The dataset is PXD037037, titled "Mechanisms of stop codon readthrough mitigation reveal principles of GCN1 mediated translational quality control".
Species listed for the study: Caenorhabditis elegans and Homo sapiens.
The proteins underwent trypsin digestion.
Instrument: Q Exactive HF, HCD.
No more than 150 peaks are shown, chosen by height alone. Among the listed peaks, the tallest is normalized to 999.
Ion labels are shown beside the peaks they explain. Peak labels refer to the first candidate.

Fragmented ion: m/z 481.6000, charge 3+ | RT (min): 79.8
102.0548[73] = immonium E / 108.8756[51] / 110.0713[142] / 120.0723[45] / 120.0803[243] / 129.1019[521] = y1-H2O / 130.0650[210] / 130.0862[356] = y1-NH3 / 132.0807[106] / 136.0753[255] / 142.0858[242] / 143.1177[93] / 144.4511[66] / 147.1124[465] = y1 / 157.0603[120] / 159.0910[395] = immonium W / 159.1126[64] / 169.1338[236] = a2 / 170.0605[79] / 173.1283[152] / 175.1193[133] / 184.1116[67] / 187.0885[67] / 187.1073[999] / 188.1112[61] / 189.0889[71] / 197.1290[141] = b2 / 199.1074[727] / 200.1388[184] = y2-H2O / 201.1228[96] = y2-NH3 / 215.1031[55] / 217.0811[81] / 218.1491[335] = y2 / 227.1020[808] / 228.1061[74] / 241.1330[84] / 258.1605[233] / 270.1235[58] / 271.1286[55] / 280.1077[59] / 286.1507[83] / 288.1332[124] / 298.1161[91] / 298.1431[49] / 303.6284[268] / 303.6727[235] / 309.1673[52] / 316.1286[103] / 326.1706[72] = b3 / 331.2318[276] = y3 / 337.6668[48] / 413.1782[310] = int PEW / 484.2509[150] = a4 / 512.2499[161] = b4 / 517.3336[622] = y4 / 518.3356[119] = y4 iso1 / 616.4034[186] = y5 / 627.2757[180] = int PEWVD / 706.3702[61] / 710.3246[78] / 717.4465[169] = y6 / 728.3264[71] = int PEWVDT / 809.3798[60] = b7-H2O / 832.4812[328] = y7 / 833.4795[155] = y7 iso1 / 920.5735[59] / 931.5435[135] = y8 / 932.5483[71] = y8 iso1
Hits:
1) VPEWVDTVK(+58.01)LAK | 0.75
Measured neutral mass: 1441.778 Da